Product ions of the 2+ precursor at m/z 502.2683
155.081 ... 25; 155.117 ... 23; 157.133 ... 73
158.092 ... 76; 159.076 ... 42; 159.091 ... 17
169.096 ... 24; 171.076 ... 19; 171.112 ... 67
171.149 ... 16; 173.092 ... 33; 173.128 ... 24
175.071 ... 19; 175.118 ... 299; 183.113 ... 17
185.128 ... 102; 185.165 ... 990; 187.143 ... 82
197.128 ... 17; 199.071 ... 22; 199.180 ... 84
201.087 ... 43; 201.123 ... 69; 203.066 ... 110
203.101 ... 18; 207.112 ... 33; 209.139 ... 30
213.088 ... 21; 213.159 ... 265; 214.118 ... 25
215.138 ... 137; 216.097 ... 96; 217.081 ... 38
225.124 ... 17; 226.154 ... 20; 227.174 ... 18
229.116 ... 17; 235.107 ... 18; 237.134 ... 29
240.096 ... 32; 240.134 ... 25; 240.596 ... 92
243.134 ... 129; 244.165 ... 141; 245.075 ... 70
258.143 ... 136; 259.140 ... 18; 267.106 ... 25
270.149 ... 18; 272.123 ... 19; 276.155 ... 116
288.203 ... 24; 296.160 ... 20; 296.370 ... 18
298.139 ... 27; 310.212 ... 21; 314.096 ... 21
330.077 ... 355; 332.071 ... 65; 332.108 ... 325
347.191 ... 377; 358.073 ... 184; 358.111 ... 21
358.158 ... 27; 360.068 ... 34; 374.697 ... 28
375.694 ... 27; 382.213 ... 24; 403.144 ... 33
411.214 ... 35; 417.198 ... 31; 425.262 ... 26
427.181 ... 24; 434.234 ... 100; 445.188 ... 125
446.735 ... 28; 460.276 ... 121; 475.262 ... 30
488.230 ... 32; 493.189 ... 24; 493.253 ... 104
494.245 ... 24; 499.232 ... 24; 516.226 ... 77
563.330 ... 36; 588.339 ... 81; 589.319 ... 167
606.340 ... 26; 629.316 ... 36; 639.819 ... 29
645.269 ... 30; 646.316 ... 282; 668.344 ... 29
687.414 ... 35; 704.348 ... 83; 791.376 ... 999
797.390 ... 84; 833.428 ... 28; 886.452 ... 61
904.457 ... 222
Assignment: VLSDEIAEK
How sure: 0.99
Mods: none
Intensity explained: 57%
Backbone bonds with an ion: 7 of 8
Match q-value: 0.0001
Organism: Ruegeria pomeroyi
Precursor neutral mass: 1002.522 Da
Stretches of unproven order: E8-K9
Labelled peaks:
157.133	IA-CO internal
173.092	AE-CO internal
173.128	LS-CO internal
175.071	SD-CO internal
183.113	LS-H2O internal
185.128	IA internal
185.165	a2
201.087	AE internal
201.123	LS internal
203.066	SD internal
213.159	b2
215.138	EI-CO internal
217.081	DE-CO internal
225.124	EI-H2O internal
243.134	EI internal
245.075	DE internal
258.143	y2-H2O
276.155	y2
314.096	SDE-H2O internal
332.108	SDE internal
347.191	y3
358.158	DEI internal
445.188	LSDE internal
460.276	y4
589.319	y5
704.348	y6
791.376	y7
886.452	y8-H2O
904.457	y8

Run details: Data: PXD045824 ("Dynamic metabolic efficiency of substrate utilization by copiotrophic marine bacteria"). Species in the dataset: Alteromonas macleodii and Ruegeria pomeroyi DSS-3. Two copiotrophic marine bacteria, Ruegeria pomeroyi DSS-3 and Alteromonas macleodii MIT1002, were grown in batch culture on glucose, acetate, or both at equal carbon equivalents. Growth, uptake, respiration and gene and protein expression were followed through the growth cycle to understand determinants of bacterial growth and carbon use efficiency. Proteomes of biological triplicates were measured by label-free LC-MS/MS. Experimental condition: strain: DSS-3; material: cells; medium: acetate. The digest was prepared with trypsin. Instrument of acquisition: Orbitrap Fusion.